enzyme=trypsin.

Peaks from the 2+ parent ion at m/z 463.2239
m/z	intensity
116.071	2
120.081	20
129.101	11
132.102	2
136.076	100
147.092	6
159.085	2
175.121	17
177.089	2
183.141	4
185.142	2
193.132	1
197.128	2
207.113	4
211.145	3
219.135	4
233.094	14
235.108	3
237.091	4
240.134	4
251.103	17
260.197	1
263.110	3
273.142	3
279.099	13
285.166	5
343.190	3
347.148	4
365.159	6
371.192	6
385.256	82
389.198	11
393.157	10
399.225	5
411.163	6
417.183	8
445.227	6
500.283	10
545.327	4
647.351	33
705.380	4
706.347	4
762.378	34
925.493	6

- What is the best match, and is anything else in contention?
  YDFDPLR [high]

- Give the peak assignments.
  120.081 → imm(F)
136.076 → imm(Y)
175.121 → y1
211.145 → int(PL)
251.103 → a2
279.099 → b2
385.256 → y3
500.283 → y4
647.351 → y5
762.378 → y6

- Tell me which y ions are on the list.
  y1, y3, y4, y5 and y6.

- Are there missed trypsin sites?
  Zero missed sites.

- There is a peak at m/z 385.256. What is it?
  m/z 385.256: y3, the last 3 residues (PLR), charge 1+.

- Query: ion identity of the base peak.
  The ion observed at m/z 136.076 is imm(Y). It represents the immonium ion of tyrosine.